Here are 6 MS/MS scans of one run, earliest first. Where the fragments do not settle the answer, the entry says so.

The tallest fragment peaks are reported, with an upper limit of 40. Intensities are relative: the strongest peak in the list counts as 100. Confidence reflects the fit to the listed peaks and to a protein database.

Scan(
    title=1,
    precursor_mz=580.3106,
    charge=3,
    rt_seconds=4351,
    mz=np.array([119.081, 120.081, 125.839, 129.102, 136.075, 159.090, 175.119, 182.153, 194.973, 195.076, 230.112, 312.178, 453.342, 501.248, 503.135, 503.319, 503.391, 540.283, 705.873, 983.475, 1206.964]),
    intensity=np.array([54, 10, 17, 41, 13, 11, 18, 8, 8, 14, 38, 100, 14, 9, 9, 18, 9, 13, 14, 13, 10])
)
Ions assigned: 175.119 (y1 +R), 312.178 (y2 +H), 540.283 (y4 +LD), 983.475 (y8), 705.873 (y11(2+) +WKL), 230.112 (b2 +TQ), 159.090 (imm. W)
Peptide call: TQVWKLENSLLDHR (confidence 90%)
Modified residues: none
Mass error: -3.6 ppm
Cleavages seen: 6 of 13
Measured neutral mass: 1737.910 Da
Order not fixed by the main ion series: T1-Q2, W4-L6, E7-L10, L11-D12

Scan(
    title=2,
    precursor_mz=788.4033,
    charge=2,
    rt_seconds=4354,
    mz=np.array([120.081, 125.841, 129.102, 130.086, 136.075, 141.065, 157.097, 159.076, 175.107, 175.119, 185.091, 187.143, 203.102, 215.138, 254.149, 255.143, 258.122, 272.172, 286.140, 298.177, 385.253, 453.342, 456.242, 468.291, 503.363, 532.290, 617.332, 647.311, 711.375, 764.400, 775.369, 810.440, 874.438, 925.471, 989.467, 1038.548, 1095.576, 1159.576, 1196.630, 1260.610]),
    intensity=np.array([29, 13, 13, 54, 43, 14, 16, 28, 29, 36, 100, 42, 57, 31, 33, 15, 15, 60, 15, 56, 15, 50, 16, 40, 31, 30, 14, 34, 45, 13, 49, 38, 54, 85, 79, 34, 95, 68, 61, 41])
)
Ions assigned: 175.119 (y1 +R), 272.172 (y2 +P), 385.253 (y3 +L), 532.290 (y4 +M[Oxidation]), 647.311 (y5 +D), 775.369 (y6 +Q), 874.438 (y7 +V), 989.467 (y8 +D), 1159.576 (y10 +GL), 1260.610 (y11 +T), 203.102 (b2 +TT), 255.143 (y2-NH3), 468.291 (y4-CH4SO), 711.375 (y6-CH4SO), 810.440 (y7-CH4SO), 925.471 (y8-CH4SO), 1038.548 (y9-CH4SO), 1095.576 (y10-CH4SO), 185.091 (b2-H2O), 298.177 (b3-H2O), 456.242 (b5-H2O), 175.107 (a2), 141.065 (int TG-H2O), 159.076 (int TG), 187.143 (int TL-CO), 215.138 (int TL), 286.140 (int GLD)
Peptide call: TTLTGLDVQDM[Oxidation]LPR (confidence 99%)
Modified residues: oxidation on M11
Mass error: -3.4 ppm
Cleavages seen: 11 of 13
Measured neutral mass: 1574.792 Da
Order not fixed by the main ion series: G5-L6

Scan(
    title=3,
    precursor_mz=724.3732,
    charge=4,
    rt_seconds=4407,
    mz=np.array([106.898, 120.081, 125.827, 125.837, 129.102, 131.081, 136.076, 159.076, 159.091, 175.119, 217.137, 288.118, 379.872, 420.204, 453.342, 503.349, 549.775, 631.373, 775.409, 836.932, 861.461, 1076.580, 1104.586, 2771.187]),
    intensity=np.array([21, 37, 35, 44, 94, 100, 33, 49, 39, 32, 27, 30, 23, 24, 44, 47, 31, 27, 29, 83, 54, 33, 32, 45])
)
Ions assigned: 175.119 (y1 +R), 631.373 (y5), 861.461 (y7 +TE), 1076.580 (y9 +SK), 775.409 (y13(2+)), 159.076 (b2 +SA), 288.118 (b3 +E), 131.081 (a2)
Peptide call: SAELNKEVSTNTAMIQTSKTEITELR (confidence 90%)
Modified residues: none
Mass error: -2.3 ppm
Cleavages seen: 7 of 25
Measured neutral mass: 2893.464 Da
Order not fixed by the main ion series: S1-A2, L4-A13, M14-T17, S18-K19, T20-E21, I22-L25

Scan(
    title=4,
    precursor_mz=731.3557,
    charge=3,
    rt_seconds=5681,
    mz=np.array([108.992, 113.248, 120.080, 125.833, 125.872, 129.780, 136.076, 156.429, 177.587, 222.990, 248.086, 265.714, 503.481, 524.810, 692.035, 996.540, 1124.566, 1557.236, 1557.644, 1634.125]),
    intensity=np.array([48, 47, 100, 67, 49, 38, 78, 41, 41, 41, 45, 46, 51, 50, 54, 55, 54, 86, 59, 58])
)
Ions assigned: no assignments
Peptide call: unidentified
Measured neutral mass: 2191.045 Da

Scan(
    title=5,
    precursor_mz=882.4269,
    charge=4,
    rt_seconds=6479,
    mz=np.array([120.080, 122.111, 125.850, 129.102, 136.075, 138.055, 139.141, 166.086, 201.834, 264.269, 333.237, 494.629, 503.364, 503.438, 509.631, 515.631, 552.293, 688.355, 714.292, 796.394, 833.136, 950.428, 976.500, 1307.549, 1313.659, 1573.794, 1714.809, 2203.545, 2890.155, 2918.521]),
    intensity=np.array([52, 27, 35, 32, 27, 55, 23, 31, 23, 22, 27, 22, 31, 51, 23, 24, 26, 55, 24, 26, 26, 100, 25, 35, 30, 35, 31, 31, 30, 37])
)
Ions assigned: no assignments
Peptide call: no reliable match
Measured neutral mass: 3525.678 Da

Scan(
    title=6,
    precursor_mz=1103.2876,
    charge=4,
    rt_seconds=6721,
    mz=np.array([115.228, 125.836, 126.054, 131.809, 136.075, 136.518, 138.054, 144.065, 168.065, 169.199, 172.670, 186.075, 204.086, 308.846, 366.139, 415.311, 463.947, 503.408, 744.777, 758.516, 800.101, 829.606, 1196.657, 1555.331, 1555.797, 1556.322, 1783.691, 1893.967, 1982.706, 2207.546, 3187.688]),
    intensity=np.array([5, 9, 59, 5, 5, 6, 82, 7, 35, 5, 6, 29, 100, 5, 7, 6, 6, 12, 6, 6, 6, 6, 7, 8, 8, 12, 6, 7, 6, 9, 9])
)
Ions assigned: no assignments
Peptide call: no confident match
Measured neutral mass: 4409.121 Da

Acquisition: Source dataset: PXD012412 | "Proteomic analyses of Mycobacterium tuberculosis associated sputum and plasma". The study's record names Mycobacterium tuberculosis and Homo sapiens. Proteins digested by filter-aided sample preparation (FASP) with trypsin; shotgun LC-MS/MS on an Ultimate 3000 nano-LC coupled to a Q Exactive mass spectrometer, data-dependent acquisition. Sample conditions: extract: FASP tryptic digest. Proteolysis was carried out with trypsin. Instrument and fragmentation method: Q Exactive, HCD.